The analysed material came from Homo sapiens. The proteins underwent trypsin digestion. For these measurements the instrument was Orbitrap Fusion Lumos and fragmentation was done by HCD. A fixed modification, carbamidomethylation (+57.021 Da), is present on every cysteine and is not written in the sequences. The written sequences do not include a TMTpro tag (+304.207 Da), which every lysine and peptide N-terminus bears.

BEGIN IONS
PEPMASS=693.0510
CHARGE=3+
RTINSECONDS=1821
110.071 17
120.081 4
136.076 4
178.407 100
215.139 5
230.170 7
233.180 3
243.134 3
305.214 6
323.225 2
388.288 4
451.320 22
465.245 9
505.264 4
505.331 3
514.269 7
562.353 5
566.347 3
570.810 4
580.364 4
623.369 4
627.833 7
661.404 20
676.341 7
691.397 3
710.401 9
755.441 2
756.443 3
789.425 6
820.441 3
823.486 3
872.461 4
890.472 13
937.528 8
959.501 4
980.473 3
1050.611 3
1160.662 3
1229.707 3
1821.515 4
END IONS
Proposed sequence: CPNLTHLNLSGN(+0.98)K
Estimated probability: 0.99
Mods: deamidation on N12
Theoretical neutral mass: 2076.1283 Da
Precursor error: +1.4 ppm
Matched intensity: 42%
Bonds covered: 11 of 12
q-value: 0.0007
Species: Homo sapiens
Neutral mass: 2076.131 Da
Order not shown by the fragments: P2-N3
Annotation:
451.320 y1
566.347 y2
623.369 y3
710.401 y4
823.486 y5
937.528 y6
1050.611 y7
465.245 b1
676.341 b3
789.425 b4
890.472 b5
514.269 b6²⁺
570.810 b7²⁺
627.833 b8²⁺
872.461 b5-H2O
505.264 b6-H2O²⁺
110.071 H immonium
305.214 whole tag